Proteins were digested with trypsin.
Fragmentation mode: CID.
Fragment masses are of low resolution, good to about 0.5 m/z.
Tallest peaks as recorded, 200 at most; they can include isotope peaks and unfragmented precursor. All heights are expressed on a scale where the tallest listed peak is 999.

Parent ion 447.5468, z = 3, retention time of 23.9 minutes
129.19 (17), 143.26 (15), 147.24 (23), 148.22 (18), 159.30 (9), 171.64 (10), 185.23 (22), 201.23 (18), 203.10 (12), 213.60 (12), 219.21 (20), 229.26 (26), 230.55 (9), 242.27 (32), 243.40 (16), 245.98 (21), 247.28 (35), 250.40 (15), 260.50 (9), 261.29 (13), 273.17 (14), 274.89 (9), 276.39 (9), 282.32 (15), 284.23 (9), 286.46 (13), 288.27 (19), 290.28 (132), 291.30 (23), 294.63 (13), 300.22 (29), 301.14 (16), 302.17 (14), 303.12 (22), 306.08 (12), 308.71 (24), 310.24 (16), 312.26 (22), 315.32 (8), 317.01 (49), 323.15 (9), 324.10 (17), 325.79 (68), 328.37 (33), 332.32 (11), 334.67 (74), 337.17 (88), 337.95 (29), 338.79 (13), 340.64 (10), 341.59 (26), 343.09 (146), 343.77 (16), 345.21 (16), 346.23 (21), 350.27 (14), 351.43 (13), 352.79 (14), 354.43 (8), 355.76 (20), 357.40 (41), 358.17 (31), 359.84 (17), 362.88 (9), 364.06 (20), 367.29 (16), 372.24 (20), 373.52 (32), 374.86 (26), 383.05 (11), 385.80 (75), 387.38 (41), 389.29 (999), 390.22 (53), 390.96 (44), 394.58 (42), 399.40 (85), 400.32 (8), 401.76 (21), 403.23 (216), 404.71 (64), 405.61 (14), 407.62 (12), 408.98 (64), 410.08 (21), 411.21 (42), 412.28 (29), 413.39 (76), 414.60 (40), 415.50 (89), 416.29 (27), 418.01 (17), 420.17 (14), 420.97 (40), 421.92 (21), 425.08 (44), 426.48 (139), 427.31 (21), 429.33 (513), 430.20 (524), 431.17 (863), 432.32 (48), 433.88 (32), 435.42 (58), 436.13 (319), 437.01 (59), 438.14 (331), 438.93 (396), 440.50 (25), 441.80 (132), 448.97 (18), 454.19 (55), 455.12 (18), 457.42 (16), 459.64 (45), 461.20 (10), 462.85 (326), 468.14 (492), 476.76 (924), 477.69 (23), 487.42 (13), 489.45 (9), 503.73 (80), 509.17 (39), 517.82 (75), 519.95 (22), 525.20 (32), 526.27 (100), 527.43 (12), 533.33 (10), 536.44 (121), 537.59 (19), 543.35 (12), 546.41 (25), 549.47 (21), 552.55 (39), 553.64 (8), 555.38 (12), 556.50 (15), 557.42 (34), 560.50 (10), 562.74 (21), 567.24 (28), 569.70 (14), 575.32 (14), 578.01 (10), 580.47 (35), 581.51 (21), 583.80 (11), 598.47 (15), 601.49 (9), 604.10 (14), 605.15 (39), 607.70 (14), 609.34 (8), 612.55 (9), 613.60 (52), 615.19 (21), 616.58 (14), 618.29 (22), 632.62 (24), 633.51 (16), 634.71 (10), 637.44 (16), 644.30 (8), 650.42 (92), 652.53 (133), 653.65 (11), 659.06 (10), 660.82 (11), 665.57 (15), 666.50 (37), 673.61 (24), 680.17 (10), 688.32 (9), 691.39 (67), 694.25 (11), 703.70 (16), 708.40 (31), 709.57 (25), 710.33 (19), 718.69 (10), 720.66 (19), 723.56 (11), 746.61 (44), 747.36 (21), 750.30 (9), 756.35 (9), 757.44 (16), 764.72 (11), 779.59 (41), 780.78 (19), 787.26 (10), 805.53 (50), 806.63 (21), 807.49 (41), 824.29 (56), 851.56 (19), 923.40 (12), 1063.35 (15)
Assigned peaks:
290.28  y2
389.29  y3
536.44  y4
650.42  y5
399.40  y6^2
343.09  b3
691.39  b6
805.53  b7
403.23  b7^2
476.76  b8^2
337.17  b6-H2O^2
429.33  a4
526.27  b9^2 or b5-H2O
441.80  p-H2O^3
390.22  y3 13C
537.59  y4 13C
806.63  b7 13C
Call: KVDNSM[+15.9949]NFVDR
Match confidence: almost certain, 99%
Mods: oxidation on M6 | Molecular formula: C55H89N17O20S | Monoisotopic mass: 1339.6190 Da | Error: -0.4 ppm | Explained intensity: 33% | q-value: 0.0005 | Protein: Isoleucine--tRNA ligase (ileS, A0A1M6B3W7) | Protein's organism: Butyrivibrio fibrisolvens | Measured neutral mass: 1339.619 Da